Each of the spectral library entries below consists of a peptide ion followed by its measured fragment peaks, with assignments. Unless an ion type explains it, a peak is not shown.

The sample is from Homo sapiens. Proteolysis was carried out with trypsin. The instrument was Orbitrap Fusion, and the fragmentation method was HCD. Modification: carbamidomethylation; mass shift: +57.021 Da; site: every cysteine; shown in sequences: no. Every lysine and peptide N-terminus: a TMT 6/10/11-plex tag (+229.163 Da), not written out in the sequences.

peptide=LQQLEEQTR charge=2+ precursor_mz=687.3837
158.0922 19 y1-17
175.1185 42 y1
230.1129 4 QT internal
230.1699 100 cleaved tag
241.0797 6 EE-18 internal
243.1330 4 LE internal
257.1230 10 QQ internal
259.0924 4 EE internal
259.1398 13 y2-17
276.1657 7 y2
315.2588 29 a1
343.2536 34 b1
372.1740 4 LEE internal
387.2012 6 y3-17
404.2242 24 y3
443.3159 5 a2
471.3129 35 b2
533.2654 22 y4
571.3751 12 a3
599.3696 45 b3
662.3055 11 y5
678.8720 8 prec-17(2+)
712.4548 29 b4
775.3961 14 y6
841.4962 36 b5
903.4458 11 y7
942.5413 7 a6
970.5374 29 b6
1013.5041 7 y8-18
1031.5081 33 y8
1098.5980 9 b7
Confidence in the match: 99%

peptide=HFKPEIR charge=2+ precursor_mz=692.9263
158.0932 5 y1-17
175.1186 40 y1
230.1700 100 cleaved tag
288.2026 58 y2
339.2351 12 a1
367.2282 21 b1
436.2822 12 y5(2+)
514.2969 27 b2
549.3307 13 b5(2+)
683.9207 5 prec-18(2+)
684.4122 32 prec-17(2+)
843.5638 6 a3
871.5598 22 b3
1018.6261 24 y6
1069.6553 10 a5
1097.6624 18 b5
Confidence in the match: 90%